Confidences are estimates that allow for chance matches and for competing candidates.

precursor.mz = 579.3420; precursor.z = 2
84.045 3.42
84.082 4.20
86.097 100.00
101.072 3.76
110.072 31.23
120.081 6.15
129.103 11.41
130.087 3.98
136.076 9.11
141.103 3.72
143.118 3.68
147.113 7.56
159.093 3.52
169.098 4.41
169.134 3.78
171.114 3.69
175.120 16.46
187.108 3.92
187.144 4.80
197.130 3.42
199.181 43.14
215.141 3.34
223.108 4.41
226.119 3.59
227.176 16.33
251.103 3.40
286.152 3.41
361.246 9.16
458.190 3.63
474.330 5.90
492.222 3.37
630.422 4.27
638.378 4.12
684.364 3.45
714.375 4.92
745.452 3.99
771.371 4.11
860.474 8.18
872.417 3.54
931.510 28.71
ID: LLADN(deam)GVITLK
Assignment confidence: 0.99
PTMs: deamidation on N5 | Formula: C52H92N12O17 | Cleavages seen: 7 of 10 | Protein's organism: Streptomyces rimosus | Residues whose order the peaks leave open: G6-V7, T9-L10
Labelled peaks: imm L/I 86.10, a2 199.18, y9 931.51, b2 227.18, y1-H2O 129.10, y3 361.25, y8 860.47, y1 147.11, y4 474.33, internal-IT-CO 187.14, y6 630.42, imm K-NH3 84.08, y7 745.45, y1-NH3 130.09, b7 684.36, internal-IT-H2O 197.13, internal-IT 215.14

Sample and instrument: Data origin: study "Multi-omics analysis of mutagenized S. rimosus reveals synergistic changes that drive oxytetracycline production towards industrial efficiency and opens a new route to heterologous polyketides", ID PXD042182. Taxon: Streptomyces rimosus subsp. rimosus. Experimental condition: material: cells. The enzyme used for digestion was trypsin. Measured on Q Exactive HF. Multiply charged fragments may be listed at their singly charged m/z, since the data were charge-deconvoluted.